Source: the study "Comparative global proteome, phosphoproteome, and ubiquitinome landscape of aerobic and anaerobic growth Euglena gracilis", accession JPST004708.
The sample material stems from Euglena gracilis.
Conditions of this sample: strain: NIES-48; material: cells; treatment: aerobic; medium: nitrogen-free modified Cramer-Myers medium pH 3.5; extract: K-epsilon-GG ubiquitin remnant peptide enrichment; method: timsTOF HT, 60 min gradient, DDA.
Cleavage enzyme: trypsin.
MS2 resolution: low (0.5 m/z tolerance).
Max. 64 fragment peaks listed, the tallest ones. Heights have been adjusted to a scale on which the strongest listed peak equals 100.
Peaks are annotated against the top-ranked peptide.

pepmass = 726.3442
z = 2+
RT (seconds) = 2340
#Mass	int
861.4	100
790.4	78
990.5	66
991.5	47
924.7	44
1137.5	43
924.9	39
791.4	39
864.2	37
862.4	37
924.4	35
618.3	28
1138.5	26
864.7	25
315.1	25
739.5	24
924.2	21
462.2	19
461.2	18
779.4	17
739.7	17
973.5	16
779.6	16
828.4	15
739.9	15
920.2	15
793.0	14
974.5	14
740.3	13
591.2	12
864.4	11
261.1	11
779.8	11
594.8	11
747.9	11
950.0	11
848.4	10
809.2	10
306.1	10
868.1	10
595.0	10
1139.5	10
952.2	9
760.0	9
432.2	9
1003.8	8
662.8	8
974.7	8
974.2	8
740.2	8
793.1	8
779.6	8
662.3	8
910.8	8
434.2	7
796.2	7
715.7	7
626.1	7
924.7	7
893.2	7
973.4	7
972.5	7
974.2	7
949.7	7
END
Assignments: y4 = 432.2 | y6 +SV = 618.3 | y8 +GD = 790.4 | y9 +A = 861.4 | y10 +E = 990.5 | y11 +F = 1137.5 | b3 +GAW = 315.1 | b4 +F = 462.2 | b5 +E = 591.2 | b6 +A = 662.3 | y10-18 = 972.5 | y10-17 = 973.4 | a4 = 434.2 | y8+i = 791.4 | y9+i = 862.4 | y10+i = 991.5 | y11+i = 1138.5
Possible identities:
1) GAWFEAGDSVDGLK - high
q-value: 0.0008; Order not fixed by the main ion series: G1-W3, G7-D8, S9-V10, D11-K14